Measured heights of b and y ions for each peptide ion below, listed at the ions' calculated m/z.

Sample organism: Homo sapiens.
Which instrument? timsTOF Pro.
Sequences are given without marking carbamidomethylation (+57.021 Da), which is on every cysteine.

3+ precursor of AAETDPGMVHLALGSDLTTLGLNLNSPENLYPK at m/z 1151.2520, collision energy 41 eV
244.166   95 <y2> / 373.172   93 <b4> / 407.229   72 <y3> /
488.199   100 <b5> / 520.313   63 <y4> / 585.251   24 <b6> /
634.356   27 <y5> / 642.273   50 <b7> / 701.372   39 <y12²⁺> /
729.883   53 <y13²⁺> / 763.398   83 <y6> / 773.313   59 <b8> /
783.367   43 <b16²⁺> / 786.425   16 <y14²⁺> / 836.949   50 <y15²⁺> /
860.451   44 <y7> / 890.433   69 <b18²⁺> / 940.957   30 <b19²⁺> /
944.015   98 <y17²⁺> / 947.483   20 <y8> / 997.499   56 <b20²⁺> /
1009.441   8 <b10> / 1026.009   41 <b21²⁺> / 1061.526   81 <y9> /
1073.555   77 <y20²⁺> / 1082.551   83 <b22²⁺> / 1139.573   75 <b23²⁺> /
1174.610   37 <y10> / 1193.562   82 <b12> / 1196.115   53 <b24²⁺> /
1288.653   70 <y11> / 1296.652   73 <b26²⁺> / 1306.646   33 <b13> /
1458.759   36 <y13> / 1482.779   64 <y28²⁺> / 1523.264   50 <b30²⁺> /
1604.795   24 <b31²⁺>

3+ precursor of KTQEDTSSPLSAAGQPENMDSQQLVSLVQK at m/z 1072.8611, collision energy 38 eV
358.208   43 <b3> / 374.240   79 <y3> / 521.816   45 <y9²⁺> /
544.267   58 <b10²⁺> / 565.332   74 <y10²⁺> / 574.356   99 <y5> /
602.278   55 <b5> / 623.302   63 <b12²⁺> / 658.820   82 <b13²⁺> /
673.424   33 <y6> / 703.326   66 <b6> / 751.360   78 <b15²⁺> /
786.508   46 <y7> / 790.358   78 <b7> / 799.886   94 <b16²⁺> /
858.435   97 <y15²⁺> / 864.408   77 <b17²⁺> / 877.390   100 <b8> /
914.567   42 <y8> / 921.429   70 <b18²⁺> / 922.465   60 <y16²⁺> /
950.975   65 <y17²⁺> / 986.494   60 <y18²⁺> / 986.949   66 <b19²⁺> /
1044.463   61 <b20²⁺> / 1065.528   44 <y20²⁺> / 1087.527   39 <b10> /
1087.979   58 <b21²⁺> / 1129.658   36 <y10> / 1152.008   31 <b22²⁺> /
1170.597   14 <y22²⁺> / 1174.559   36 <b11> / 1214.113   60 <y23²⁺> /
1216.037   54 <b23²⁺> / 1244.684   18 <y11> / 1245.596   20 <b12> /
1316.633   18 <b13> / 1322.114   48 <b25²⁺> / 1365.666   36 <y26²⁺> /
1373.654   7 <b14> / 1489.768   14 <y13> / 1501.713   50 <b15>

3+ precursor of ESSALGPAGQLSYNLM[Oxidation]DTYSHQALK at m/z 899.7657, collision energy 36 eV
304.114   64 <b3> / 331.234   93 <y3> / 375.151   59 <b4> /
459.293   55 <y4> / 488.235   54 <b5> / 531.764   43 <y9²⁺> /
545.257   100 <b6> / 661.824   55 <y11²⁺> / 683.383   40 <y6> /
713.346   25 <b8> / 718.846   52 <y12²⁺> / 770.368   24 <b9> /
843.893   30 <y14²⁺> / 846.447   52 <y7> / 898.427   65 <b10> /
900.435   78 <y15²⁺> / 992.975   30 <y17²⁺> / 1028.494   38 <y18²⁺> /
1062.521   42 <y9> / 1077.020   92 <y19²⁺> / 1105.531   57 <y20²⁺> /
1184.031   70 <b22²⁺> / 1197.592   33 <y22²⁺> / 1241.108   34 <y23²⁺> /
1436.684   15 <y12>

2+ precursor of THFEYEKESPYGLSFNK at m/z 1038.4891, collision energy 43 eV
239.114   67 <b2> / 386.182   100 <b3> / 408.224   96 <y3> /
495.256   35 <y4> / 515.225   88 <b4> / 608.340   41 <y5> /
665.362   88 <y6> / 678.288   79 <b5> / 807.331   96 <b6> /
925.478   53 <y8> / 935.426   29 <b7> / 1012.510   79 <y9>

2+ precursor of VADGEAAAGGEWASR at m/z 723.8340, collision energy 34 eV
262.151   67 <y2> / 472.204   62 <b5> / 519.267   52 <y4> /
543.241   47 <b6> / 614.278   37 <b7> / 762.353   100 <y7> /
833.390   46 <y8> / 904.427   14 <y9> / 975.464   54 <y10> /
1104.507   29 <y11> / 1161.528   36 <y12> / 1272.549   6 <b14> /
1276.555   30 <y13> / 1347.592   24 <y14>

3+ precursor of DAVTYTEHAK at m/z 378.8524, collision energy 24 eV
286.140   54 <b3> / 355.209   51 <y3> / 374.685   47 <y6²⁺> /
387.187   35 <b4> / 484.251   23 <y4> / 585.299   82 <y5> /
748.362   100 <y6> / 849.410   66 <y7>

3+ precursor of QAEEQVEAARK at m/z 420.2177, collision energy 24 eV
374.251   32 <y3> / 445.288   82 <y4> / 458.188   26 <b4> /
465.754   100 <y8²⁺> / 574.331   91 <y5> / 586.247   38 <b5> /
673.399   35 <y6> / 685.315   41 <b6> / 801.458   40 <y7> /
930.500   90 <y8>

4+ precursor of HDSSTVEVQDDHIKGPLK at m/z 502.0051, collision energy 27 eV
253.093   55 <b2> / 340.125   80 <b3> / 357.250   78 <y3> /
378.662   95 <b7²⁺> / 414.271   72 <y4> / 427.157   100 <b4> /
511.785   38 <y9²⁺> / 528.205   68 <b5> / 542.366   48 <y5> /
575.814   94 <y10²⁺> / 625.349   79 <y11²⁺> / 627.273   84 <b6> /
655.450   69 <y6> / 689.870   87 <y12²⁺> / 756.316   38 <b7> /
792.509   57 <y7> / 907.536   30 <y8> / 1022.563   65 <y9> /
1150.621   55 <y10>

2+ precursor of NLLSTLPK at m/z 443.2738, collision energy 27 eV
341.218   56 <b3> / 357.250   100 <y3> / 458.297   31 <y4> /
545.329   59 <y5> / 658.413   90 <y6>

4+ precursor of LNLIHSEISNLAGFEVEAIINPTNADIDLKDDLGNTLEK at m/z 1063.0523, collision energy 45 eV
445.235   63 <y8²⁺> / 490.287   36 <y4> / 591.361   46 <b5> /
604.330   44 <y5> / 617.843   57 <b11²⁺> / 653.362   52 <b12²⁺> /
661.352   32 <y6> / 755.407   100 <b14²⁺> / 794.907   50 <y14²⁺> /
819.928   36 <b15²⁺> / 869.462   52 <b16²⁺> / 969.502   54 <b18²⁺> /
986.497   43 <y18²⁺> / 1026.044   48 <b19²⁺> / 1043.519   41 <y19²⁺> /
1100.061   36 <y20²⁺> / 1121.595   29 <b10> / 1156.603   43 <y21²⁺> /
1192.121   26 <y22²⁺> / 1256.642   71 <y23²⁺> / 1305.716   15 <b12> /
1509.806   34 <b14>

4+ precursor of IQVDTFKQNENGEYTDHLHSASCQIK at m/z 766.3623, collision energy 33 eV
242.150   19 <b2> / 341.218   61 <b3> / 522.269   49 <y9²⁺> /
537.783   59 <b9²⁺> / 590.798   59 <y10²⁺> / 635.318   100 <y5> /
706.355   6 <y6> / 793.387   12 <y7> / 832.456   12 <b7> /
873.399   50 <y15²⁺> / 930.421   44 <y16²⁺> / 930.446   21 <y8> /
1051.964   46 <y18²⁺>

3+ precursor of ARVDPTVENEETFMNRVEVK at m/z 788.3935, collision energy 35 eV
327.214   79 <b3> / 370.208   66 <b7²⁺> / 434.730   61 <b8²⁺> /
442.241   79 <b4> / 562.300   65 <y9²⁺> / 626.821   61 <y10²⁺> /
640.341   56 <b6> / 691.343   31 <y11²⁺> / 739.410   53 <b7> /
744.436   40 <y6> / 748.364   49 <y12²⁺> / 868.452   40 <b8> /
875.477   93 <y7> / 945.444   73 <b16²⁺> / 961.470   100 <y16²⁺> /
1022.545   64 <y8> / 1059.500   59 <b18²⁺> / 1111.538   44 <b10> /
1123.593   47 <y9> / 1252.635   33 <y10>

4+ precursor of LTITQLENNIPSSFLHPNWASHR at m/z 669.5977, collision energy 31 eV
328.223   49 <b3> / 399.210   47 <y3> / 429.271   11 <b4> /
434.215   26 <y7²⁺> / 470.247   24 <y4> / 557.329   33 <b5> /
559.286   30 <y9²⁺> / 656.326   28 <y5> / 670.413   24 <b6> /
676.336   52 <y11²⁺> / 719.852   43 <y12²⁺> / 768.379   46 <y13²⁺> /
770.369   12 <y6> / 799.456   40 <b7> / 824.921   43 <y14²⁺> /
867.422   100 <y7> / 913.499   46 <b8> / 938.964   41 <y16²⁺> /
1004.481   39 <y8> / 1010.529   12 <b18²⁺> / 1027.542   42 <b9>

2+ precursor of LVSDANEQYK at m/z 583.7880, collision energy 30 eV
567.277   70 <y4> / 752.357   71 <y6> / 857.400   47 <b8> /
867.384   54 <y7> / 954.416   56 <y8> / 1020.463   100 <b9> /
1053.485   35 <y9>